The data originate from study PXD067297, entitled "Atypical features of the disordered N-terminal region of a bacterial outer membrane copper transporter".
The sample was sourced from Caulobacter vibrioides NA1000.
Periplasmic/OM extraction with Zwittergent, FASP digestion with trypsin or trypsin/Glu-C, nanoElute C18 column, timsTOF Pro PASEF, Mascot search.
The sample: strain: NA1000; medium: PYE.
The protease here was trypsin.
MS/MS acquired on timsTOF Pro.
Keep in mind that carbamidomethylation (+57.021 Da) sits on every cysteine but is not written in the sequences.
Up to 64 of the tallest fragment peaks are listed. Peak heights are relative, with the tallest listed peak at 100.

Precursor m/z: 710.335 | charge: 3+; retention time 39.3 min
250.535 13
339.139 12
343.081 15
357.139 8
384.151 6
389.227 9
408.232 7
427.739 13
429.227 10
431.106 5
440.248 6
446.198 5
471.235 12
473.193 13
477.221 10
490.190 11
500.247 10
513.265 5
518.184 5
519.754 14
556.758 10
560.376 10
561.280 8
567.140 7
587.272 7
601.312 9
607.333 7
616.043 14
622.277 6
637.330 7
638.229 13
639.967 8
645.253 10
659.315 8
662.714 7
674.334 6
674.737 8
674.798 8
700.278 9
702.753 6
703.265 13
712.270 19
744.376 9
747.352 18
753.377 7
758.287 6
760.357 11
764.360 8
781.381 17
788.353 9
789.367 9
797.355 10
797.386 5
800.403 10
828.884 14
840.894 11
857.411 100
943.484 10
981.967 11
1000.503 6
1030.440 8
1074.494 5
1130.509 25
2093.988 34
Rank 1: QFFLTYAQGDTPEAEQQR (confidence 90%)
PTMs: none | Elemental formula: C94H137N25O32 | Theoretical neutral mass: 2127.9861 Da | Cleavages seen: 6 of 17 | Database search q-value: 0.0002 | Species: Caulobacter vibrioides | Observed mass: 2127.983 Da | Residues the ladder does not order: Q1-L4, A7-Q8, G9-T11, E13-R18
Assigned peaks:
y10-H2O++: 556.758
b5: 637.330
y6: 760.357
y14-H2O++: 788.353
y14++: 797.355
b6: 800.403
y7: 857.411
y10: 1130.509